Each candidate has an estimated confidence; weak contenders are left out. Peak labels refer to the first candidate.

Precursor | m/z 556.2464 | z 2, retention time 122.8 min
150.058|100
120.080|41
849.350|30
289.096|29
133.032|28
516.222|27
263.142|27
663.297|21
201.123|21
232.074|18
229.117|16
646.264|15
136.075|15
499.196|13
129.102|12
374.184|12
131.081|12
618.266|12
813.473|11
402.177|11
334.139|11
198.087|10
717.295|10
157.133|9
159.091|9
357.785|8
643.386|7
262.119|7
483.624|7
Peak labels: y1 +M (150.06), y2 +L (263.14), b2 +AC[Carbamidomethyl] (232.07), b3 +G (289.10), b4 +L (402.18), b5 +N (516.22), b6 +F (663.30), b8 +AD (849.35), b5-NH3 (499.20), b6-NH3 (646.26), b7-NH3 (717.30), a4 (374.18), int(DL-CO) (201.12), int(DL) (229.12), int(NF) (262.12), int(FAD) (334.14), imm F (120.08)
Leading candidate: AC[Carbamidomethyl]GLNFADLM 99%
Molecular formula: C47H74N12O15S2 | Calculated mass: 1110.4838 Da | Error: -5.0 ppm | Intensity explained: 74% | Backbone bonds with an ion: 7 of 9 | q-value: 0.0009 | Cleavage: one end was not made by the enzyme

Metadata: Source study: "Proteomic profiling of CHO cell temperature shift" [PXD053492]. Sampled organism(s): Cricetulus griseus. Sample conditions: strain: CHO-K1 (monoclonal antibody producing); material: cells; medium: SFM-II; treatment: temperature shift to 31 °C. The digest was prepared with trypsin. Instrument and fragmentation method: Orbitrap Eclipse, HCD.